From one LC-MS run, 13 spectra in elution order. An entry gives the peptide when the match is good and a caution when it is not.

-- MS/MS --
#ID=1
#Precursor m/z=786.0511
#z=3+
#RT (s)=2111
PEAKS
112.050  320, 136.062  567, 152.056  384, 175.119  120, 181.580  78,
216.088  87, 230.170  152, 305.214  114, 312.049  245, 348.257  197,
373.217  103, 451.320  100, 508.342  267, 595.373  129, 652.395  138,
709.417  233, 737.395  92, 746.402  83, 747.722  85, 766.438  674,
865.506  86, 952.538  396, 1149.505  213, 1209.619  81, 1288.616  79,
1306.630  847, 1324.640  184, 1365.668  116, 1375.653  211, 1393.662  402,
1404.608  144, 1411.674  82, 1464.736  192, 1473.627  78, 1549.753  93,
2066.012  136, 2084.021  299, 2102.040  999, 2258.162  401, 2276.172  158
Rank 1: [+304.2071]-RTNSTGGSS[+79.9663]GN[+0.9840]SVGGGSGK[+304.2071], probability 80%; alternatively [+304.2071]-RTN[+0.9840]STGGSS[+79.9663]GNSVGGGSGK[+304.2071], probability 10%
What each peak is (best match): 451.320: y1 | 508.342: y2 | 595.373: y3 | 652.395: y4 | 709.417: y5 | 766.438: y6 | 865.506: y7 | 952.538: y8 | 1404.608: b11 | 373.217: b4-H2O 2+ | 1306.630: b11-H3PO4 | 1393.662: b12-H3PO4 | 1473.627: b12-H2O | 1549.753: b14-H3PO4 | 305.214: cleaved tag

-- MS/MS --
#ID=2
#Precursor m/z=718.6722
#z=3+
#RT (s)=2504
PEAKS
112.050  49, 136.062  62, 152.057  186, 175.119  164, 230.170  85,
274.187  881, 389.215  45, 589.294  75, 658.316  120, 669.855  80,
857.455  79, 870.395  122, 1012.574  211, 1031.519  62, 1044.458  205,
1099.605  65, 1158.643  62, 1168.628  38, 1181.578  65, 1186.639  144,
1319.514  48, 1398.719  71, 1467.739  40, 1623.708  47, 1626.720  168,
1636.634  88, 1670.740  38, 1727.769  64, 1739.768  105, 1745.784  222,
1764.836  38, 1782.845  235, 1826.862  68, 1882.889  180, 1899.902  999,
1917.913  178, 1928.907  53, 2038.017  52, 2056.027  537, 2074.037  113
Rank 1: [+304.2071]-K[+304.2071]C[+57.0215]DSSPDS[+79.9663]AEDVR, probability 99%
Calculated mass: 2152.9957 Da
What each peak is: 175.119: y1 | 274.187: y2 | 389.215: y3 | 589.294: y5 | 1012.574: b3 | 1099.605: b4 | 1186.639: b5 | 1398.719: b7 | 658.316: y6-H3PO4 | 870.395: y8-H3PO4 | 1044.458: y10-H3PO4 | 1319.514: y12-H3PO4 | 1168.628: b5-H2O | 1467.739: b8-H3PO4 | 1782.845: b11-H3PO4 | 1158.643: a5

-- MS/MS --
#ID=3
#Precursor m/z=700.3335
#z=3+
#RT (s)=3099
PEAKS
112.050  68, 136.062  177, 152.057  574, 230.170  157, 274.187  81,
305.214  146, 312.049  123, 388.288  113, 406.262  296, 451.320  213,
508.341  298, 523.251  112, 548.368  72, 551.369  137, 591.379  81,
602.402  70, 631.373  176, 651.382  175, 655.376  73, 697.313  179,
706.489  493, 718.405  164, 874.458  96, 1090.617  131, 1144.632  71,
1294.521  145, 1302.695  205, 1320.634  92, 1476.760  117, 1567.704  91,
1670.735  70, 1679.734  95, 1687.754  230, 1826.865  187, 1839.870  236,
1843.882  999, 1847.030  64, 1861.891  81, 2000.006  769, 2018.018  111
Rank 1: [+304.2071]-TPQSSS[+79.9663]PMDQM[+15.9949]GK[+304.2071] with an M+1 precursor, probability 75%; alternatively [+304.2071]-TPQSS[+79.9663]SPMDQM[+15.9949]GK[+304.2071] with an M+1 precursor, probability 20%
Same sequence; the site is what is uncertain.
What each peak is (best match): 451.320: y1 | 508.341: y2 | 655.376: y3 | 406.262: b1 | 631.373: b3 | 718.405: b4 | 591.379: y3-CH4SO | 874.458: b6-H3PO4 | 305.214: cleaved tag

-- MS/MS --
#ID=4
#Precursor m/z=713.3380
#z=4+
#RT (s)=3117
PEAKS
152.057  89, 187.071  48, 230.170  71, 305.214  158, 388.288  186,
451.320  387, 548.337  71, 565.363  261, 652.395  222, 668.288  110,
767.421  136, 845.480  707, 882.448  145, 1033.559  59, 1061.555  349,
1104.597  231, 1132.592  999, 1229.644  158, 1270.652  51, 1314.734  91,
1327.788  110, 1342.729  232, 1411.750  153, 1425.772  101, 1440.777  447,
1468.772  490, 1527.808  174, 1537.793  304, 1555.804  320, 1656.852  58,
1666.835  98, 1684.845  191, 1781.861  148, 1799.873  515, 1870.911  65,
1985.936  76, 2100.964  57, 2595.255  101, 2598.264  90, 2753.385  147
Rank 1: [+304.2071]-TARPN[+0.9840]S[+79.9663]EAPLSGSEDADDSNK[+304.2071], probability 90%
Calculated mass: 2849.3213 Da
What each peak is: 451.320: y1 | 565.363: y2 | 652.395: y3 | 767.421: y4 | 882.448: y5 | 845.480: b5 | 548.337: y2-NH3 | 1411.750: b11-H3PO4 | 1468.772: b12-H3PO4 | 1555.804: b13-H3PO4 | 1684.845: b14-H3PO4 | 1799.873: b15-H3PO4 | 1870.911: b16-H3PO4 | 1985.936: b17-H3PO4 | 2100.964: b18-H3PO4 | 187.071: int DA | 305.214: cleaved tag

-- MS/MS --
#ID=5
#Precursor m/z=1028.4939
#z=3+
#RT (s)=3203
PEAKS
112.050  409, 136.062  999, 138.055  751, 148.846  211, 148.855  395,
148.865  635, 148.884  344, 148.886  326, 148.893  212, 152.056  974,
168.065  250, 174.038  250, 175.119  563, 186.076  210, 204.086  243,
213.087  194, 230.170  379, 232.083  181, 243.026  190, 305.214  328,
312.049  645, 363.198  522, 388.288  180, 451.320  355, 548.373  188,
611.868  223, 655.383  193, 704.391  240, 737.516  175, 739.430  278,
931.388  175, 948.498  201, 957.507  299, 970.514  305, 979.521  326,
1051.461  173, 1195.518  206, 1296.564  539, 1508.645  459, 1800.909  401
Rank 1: [+304.2071]-K[+304.2071]LS[+79.9663]SSESPAPDTGSSAASGEADTSR, probability 30%; alternatively [+304.2071]-K[+304.2071]LSS[+79.9663]SESPAPDTGSSAASGEADTSR, probability 25%; alternatively [+304.2071]-K[+304.2071]LSSS[+79.9663]ESPAPDTGSSAASGEADTSR, probability 25%; alternatively [+304.2071]-K[+304.2071]LSSSES[+79.9663]PAPDTGSSAASGEADTSR, probability 5%
Same sequence; the site is what is uncertain.
What each peak is (best match): 175.119: y1 | 363.198: y3 | 1051.461: y11 | 1195.518: y13 | 1296.564: y14 | 1508.645: y16 | 737.516: b1 | 611.868: b6-H3PO4 2+ | 655.383: b7-H3PO4 2+ | 739.430: b9-H3PO4 2+ | 305.214: cleaved tag

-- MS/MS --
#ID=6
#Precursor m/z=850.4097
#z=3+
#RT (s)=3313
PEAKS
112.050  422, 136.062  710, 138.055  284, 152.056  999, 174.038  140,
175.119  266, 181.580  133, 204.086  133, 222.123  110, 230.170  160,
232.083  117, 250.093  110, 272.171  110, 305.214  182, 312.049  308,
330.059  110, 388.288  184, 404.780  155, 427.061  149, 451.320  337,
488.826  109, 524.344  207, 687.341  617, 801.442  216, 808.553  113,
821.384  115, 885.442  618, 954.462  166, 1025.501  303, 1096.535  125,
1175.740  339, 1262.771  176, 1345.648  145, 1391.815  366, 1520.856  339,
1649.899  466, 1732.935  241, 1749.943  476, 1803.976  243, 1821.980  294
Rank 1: [+304.2071]-AQSEEETATSPAASPTPQSAER, probability 60%
What each peak is: 175.119: y1 | 687.341: y6 | 885.442: y8 | 954.462: y9-H2O | 1025.501: y10-H2O | 1096.535: y11-H2O | 305.214: cleaved tag

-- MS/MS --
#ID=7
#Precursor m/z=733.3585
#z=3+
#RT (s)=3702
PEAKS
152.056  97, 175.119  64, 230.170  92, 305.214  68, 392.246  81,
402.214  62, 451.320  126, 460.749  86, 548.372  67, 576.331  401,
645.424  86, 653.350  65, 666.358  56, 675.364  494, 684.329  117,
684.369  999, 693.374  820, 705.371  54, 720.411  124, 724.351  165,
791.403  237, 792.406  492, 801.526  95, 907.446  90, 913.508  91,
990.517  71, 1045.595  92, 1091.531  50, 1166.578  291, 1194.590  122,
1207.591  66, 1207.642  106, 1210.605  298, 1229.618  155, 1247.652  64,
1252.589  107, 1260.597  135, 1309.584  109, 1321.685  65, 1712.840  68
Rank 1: [+304.2071]-T[+79.9663]SNTYSDEDRPPK[+304.2071], probability 35%; alternatively [+304.2071]-TS[+79.9663]NTYSDEDRPPK[+304.2071], probability 30%; alternatively [+304.2071]-TSNTY[+79.9663]SDEDRPPK[+304.2071], probability 15%; alternatively [+304.2071]-TSNT[+79.9663]YSDEDRPPK[+304.2071], probability 10%
Same sequence; the site is what is uncertain.
What each peak is (best match): 451.320: y1 | 548.372: y2 | 645.424: y3 | 801.526: y4 | 1045.595: y6 | 1247.652: y8 | 1712.840: y12 | 305.214: cleaved tag

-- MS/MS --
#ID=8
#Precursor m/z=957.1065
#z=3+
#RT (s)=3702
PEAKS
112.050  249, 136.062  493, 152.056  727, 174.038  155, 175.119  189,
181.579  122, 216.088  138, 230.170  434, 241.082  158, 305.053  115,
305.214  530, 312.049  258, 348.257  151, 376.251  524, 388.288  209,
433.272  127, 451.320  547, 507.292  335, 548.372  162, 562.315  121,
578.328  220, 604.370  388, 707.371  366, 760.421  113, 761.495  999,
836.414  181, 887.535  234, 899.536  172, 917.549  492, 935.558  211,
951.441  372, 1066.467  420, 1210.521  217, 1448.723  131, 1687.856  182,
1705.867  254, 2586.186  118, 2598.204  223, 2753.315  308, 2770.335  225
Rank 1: [+304.2071]-AMAEEDN[+0.9840]GS[+79.9663]IGEETDSSPGRK[+304.2071], probability 90%
Calculated mass: 2868.2982 Da
What each peak is: 451.320: y1 | 761.495: y4 | 935.558: y6 | 376.251: b1 | 507.292: b2 | 578.328: b3 | 707.371: b4 | 836.414: b5 | 951.441: b6 | 1066.467: b7 | 917.549: y6-H2O | 1448.723: y11-H2O | 1705.867: y14-H3PO4 | 348.257: a1 | 305.214: cleaved tag

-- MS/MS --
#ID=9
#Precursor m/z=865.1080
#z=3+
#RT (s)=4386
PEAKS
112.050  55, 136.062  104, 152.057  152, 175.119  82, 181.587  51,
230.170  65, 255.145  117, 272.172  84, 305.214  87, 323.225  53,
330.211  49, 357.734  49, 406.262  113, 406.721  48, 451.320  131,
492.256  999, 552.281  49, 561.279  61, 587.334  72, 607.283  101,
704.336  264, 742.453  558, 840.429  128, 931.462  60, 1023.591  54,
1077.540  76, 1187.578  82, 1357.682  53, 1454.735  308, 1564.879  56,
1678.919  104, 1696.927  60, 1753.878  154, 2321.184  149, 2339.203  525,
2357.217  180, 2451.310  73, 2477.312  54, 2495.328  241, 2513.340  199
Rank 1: [+304.2071]-TPRT[+79.9663]PTTPGLGAQNLPN[+0.9840]GYPR, probability 80%
What each peak is: 175.119: y1 | 272.172: y2 | 492.256: y4 | 607.283: y5 | 704.336: y6 | 931.462: y8 | 1187.578: y11 | 1357.682: y13 | 1454.735: y14 | 1753.878: y17 | 406.262: b1 | 330.211: b3 2+ | 840.429: b4 | 255.145: y2-NH3 | 742.453: b4-H3PO4 | 1564.879: b13-H3PO4 | 1678.919: b14-H3PO4 | 305.214: cleaved tag

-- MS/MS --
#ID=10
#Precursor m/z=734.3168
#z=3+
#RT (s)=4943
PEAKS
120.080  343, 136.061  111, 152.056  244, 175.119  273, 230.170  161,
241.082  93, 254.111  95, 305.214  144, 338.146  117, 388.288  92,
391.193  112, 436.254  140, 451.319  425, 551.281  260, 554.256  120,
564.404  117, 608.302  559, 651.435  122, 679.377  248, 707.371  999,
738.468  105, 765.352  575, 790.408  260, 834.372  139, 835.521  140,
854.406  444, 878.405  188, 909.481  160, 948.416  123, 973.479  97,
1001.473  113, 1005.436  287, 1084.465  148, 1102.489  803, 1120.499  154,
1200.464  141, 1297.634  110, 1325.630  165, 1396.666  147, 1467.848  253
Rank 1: [+304.2071]-MN[+0.9840]GVM[+15.9949]FPGNS[+79.9663]PNYTDR, probability 90%
Calculated mass: 2199.9291 Da
What each peak is: 175.119: y1 | 391.193: y3 | 554.256: y4 | 765.352: y6 | 1200.464: y10 | 436.254: b1 | 551.281: b2 | 608.302: b3 | 707.371: b4 | 854.406: b5 | 1001.473: b6 | 834.372: y7-H3PO4 | 948.416: y8-H3PO4 | 1005.436: y9-H3PO4 | 1102.489: y10-H3PO4 | 790.408: b5-CH4SO | 679.377: a4 | 973.479: a6 | 120.080: imm(F) | 305.214: cleaved tag

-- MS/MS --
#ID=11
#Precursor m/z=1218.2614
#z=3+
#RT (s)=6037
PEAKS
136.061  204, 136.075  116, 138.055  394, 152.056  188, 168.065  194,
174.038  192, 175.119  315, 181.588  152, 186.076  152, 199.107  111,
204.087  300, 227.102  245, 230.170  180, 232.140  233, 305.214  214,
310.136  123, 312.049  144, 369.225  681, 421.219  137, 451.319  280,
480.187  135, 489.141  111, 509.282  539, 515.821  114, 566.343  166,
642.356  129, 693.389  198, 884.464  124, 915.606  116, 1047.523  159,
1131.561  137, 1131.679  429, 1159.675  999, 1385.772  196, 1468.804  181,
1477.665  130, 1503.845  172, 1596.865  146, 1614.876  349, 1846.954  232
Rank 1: [+304.2071]-RVVANVSEPETQYSVLNSNDYFIDAS[+79.9663]PPR with an M+1 precursor, probability 90%
Calculated mass: 3650.7579 Da
What each peak is: 175.119: y1 | 369.225: y3 | 515.821: b7 2+ | 1159.675: b8 | 1385.772: b10 | 693.389: b10 2+ | 1614.876: b12 | 509.282: y5-H3PO4 | 884.464: y8-H3PO4 | 1047.523: y9-H3PO4 | 1477.665: y13-H3PO4 | 1468.804: b11-H2O | 1596.865: b12-H2O | 1846.954: b14-H2O | 1131.679: a8 | 199.107: int EP-CO | 227.102: int EP | 136.075: imm(Y) | 305.214: cleaved tag

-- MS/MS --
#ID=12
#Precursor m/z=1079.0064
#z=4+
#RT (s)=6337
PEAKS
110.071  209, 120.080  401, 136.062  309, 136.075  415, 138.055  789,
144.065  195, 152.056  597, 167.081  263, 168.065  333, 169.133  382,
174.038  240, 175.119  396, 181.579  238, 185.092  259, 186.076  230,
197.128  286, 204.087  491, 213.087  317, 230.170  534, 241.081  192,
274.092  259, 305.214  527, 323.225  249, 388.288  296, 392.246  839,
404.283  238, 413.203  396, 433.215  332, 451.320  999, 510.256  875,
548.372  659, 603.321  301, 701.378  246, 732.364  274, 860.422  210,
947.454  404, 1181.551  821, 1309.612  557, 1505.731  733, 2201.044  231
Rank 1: [+304.2071]-SPPN[+0.9840]AGY[+79.9663]LVM[+15.9949]VSHGASAEEPPSLDPVQSFSQEAVNSGR, probability 90%
Calculated mass: 4311.9956 Da
What each peak is: 175.119: y1 | 433.215: y4 | 603.321: y6 | 732.364: y7 | 860.422: y8 | 947.454: y9 | 1181.551: y11 | 1309.612: y12 | 1505.731: y14 | 392.246: b1 | 701.378: b4 | 413.203: int PSLD | 510.256: int PPSLD | 110.071: imm(H) | 120.080: imm(F) | 136.075: imm(Y) | 305.214: cleaved tag

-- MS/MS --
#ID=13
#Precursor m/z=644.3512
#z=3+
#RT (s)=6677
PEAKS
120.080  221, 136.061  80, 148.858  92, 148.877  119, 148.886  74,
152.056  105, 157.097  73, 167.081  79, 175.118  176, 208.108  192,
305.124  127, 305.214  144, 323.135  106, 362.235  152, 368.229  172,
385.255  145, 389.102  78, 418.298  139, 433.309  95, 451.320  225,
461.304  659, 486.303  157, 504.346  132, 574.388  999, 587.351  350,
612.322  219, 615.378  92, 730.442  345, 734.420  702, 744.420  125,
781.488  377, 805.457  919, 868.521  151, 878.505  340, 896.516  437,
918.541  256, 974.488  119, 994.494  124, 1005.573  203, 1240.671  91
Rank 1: [+304.2071]-GVLSS[+79.9663]PSLAFTTPIR with an M+1 precursor, probability 70%; alternatively [+304.2071]-GVLS[+79.9663]SPSLAFTTPIR with an M+1 precursor, probability 25%
Same sequence; the site is what is uncertain.
What each peak is (best match): 175.118: y1 | 385.255: y3 | 486.303: y4 | 587.351: y5 | 734.420: y6 | 805.457: y7 | 918.541: y8 | 1005.573: y9 | 362.235: b1 | 461.304: b2 | 574.388: b3 | 368.229: y3-NH3 | 730.442: b5-H3PO4 | 994.494: b7-H2O | 433.309: a2 | 120.080: imm(F) | 305.214: cleaved tag

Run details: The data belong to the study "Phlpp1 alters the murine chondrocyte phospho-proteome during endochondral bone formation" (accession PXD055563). Organism: Mus musculus. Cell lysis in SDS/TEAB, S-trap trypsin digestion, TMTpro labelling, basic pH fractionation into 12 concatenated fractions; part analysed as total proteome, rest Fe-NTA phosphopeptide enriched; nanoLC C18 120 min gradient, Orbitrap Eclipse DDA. The sample was digested using trypsin.